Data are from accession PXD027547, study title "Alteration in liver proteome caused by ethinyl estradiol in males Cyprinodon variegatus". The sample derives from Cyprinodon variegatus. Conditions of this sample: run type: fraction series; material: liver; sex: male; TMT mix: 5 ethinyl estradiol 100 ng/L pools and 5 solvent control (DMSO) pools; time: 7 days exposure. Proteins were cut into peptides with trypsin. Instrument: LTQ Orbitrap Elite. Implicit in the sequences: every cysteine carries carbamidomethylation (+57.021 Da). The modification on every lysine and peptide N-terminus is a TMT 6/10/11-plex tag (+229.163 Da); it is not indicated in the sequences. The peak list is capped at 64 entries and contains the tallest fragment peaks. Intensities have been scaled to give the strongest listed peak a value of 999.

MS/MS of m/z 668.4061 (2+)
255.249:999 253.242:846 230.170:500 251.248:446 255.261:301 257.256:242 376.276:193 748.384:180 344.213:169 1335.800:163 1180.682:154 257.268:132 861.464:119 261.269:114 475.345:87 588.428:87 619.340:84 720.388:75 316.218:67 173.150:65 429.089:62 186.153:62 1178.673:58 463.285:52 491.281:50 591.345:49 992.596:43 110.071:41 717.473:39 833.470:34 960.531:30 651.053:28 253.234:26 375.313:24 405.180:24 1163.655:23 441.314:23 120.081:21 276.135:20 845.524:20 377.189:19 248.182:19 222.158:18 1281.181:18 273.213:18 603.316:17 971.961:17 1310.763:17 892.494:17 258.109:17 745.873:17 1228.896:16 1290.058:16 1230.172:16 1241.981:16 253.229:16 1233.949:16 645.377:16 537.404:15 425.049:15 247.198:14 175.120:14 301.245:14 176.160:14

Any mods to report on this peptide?
No.

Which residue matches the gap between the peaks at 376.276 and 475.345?
The spacing of 99.069 matches valine (V), whose residue mass is 99.068.

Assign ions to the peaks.
120.081 [imm F] | 230.170 [cleaved tag] | 316.218 [a1] | 344.213 [b1] | 376.276 [y1] | 405.180 [int FQE] | 463.285 [a2] | 475.345 [y2] | 491.281 [b2] | 588.428 [y3] | 591.345 [a3] | 619.340 [b3] | 717.473 [y4] | 720.388 [a4] | 748.384 [b4] | 833.470 [a5] | 845.524 [y5] | 861.464 [b5] | 960.531 [b6] | 992.596 [y6] | 1335.800 [precursor]

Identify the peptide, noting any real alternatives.
NFQELVK, near certain, 99%

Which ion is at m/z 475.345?
That peak, m/z 475.345, is y2: the last 2 residues (VK), charge 1+.

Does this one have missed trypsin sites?
None were missed.